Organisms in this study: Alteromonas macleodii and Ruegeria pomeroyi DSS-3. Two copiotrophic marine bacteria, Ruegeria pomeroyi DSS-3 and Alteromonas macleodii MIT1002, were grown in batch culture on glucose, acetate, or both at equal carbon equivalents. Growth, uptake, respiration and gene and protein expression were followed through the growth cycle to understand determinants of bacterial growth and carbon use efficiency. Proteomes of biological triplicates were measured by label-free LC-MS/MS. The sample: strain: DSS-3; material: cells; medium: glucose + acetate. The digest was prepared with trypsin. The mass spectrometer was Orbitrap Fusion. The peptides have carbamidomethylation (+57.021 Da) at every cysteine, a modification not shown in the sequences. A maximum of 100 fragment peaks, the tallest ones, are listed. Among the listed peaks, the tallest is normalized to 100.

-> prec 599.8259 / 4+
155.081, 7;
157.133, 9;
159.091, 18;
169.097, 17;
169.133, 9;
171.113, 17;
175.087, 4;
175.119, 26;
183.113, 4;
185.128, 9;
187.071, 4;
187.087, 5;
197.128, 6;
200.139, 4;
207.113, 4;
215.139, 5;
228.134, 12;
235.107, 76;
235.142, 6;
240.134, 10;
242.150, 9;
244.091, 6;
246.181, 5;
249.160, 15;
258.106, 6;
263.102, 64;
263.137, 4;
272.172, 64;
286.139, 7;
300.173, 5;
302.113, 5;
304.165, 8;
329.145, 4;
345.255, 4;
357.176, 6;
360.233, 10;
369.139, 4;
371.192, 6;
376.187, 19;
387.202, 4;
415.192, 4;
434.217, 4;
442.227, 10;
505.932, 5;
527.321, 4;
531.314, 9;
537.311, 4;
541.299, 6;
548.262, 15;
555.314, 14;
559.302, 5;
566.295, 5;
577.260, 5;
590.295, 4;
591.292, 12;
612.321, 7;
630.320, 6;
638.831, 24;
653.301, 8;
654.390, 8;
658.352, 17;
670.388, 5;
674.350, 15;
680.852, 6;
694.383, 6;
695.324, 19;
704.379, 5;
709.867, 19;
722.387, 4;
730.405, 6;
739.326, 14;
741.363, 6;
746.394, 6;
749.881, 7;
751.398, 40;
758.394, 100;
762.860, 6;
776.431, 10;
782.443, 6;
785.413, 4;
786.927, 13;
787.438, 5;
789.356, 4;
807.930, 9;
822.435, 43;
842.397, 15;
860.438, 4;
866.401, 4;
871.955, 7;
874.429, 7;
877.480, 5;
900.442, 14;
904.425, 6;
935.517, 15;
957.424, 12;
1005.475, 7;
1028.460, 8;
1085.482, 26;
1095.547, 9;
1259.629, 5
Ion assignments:
758.394 → y13²⁺
175.119 → y1
638.831 → y10²⁺
709.867 → y12²⁺
674.350 → y11²⁺
555.314 → b6
240.134 → int(PAA)
442.227 → b5
157.133 → a2
807.930 → y14²⁺
242.150 → b3
185.128 → b2
871.955 → y15²⁺
749.881 → y13-NH3²⁺
371.192 → int(GAEL)
782.443 → b8
630.320 → y10-NH3²⁺
746.394 → y6
258.106 → int(GAE)
505.932 → y13³⁺
1259.629 → y10-NH3
434.217 → int(YRN)
329.145 → int(AGAE)
527.321 → a6
860.438 → y7
Assignment: LAGAELVQVPAAPYRNPNNFVR (99%)
Theoretical neutral mass: 2395.2761 Da
Error: -0.7 ppm
Share of listed intensity explained: 27%
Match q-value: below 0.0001
Neutral mass: 2395.274 Da
Residues whose order the peaks leave open: L1-A2, A4-E5, P13-R15, P17-V21
Probably co-isolated: VGFVYVGPVGDGGWTYEHDKGR (4+), giving b3 304.165, y3 360.233, b5 566.295, y5 612.321, b7 722.387, y6 741.363, y7 904.425, y8 1005.475